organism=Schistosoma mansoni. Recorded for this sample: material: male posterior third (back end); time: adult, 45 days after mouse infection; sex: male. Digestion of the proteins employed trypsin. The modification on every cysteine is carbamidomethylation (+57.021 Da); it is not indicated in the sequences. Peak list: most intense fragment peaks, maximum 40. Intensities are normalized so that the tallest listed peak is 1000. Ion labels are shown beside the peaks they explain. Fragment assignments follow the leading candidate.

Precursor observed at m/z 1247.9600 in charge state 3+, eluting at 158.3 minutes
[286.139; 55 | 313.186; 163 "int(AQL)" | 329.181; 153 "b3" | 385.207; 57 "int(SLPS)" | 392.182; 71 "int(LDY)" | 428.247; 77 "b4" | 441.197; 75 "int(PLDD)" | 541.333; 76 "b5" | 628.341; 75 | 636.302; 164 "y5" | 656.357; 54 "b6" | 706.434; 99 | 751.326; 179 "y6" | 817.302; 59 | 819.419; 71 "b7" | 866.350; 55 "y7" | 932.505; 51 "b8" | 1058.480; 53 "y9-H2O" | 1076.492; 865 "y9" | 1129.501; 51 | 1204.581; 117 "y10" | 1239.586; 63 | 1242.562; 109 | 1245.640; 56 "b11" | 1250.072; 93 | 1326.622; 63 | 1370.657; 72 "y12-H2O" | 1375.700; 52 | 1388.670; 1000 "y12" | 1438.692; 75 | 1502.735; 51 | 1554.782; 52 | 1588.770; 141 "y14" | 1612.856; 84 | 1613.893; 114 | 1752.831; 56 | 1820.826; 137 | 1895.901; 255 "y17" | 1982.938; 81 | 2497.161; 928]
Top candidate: AKEVLDYLNAQLSNTSVGSYSLPSKPLDDCSELK, probability 90%
Modifications: only the fixed ones | Elemental formula: C162H261N41O58S | Precursor mass error: +3.4 ppm | Share of listed intensity explained: 62% | Cleavages seen: 15 of 33 | Order not shown by the fragments: A1-E3, N9-Q11, L12-V17, G18-Y20, S21-L22, P23-S24, P26-L27, C30-K34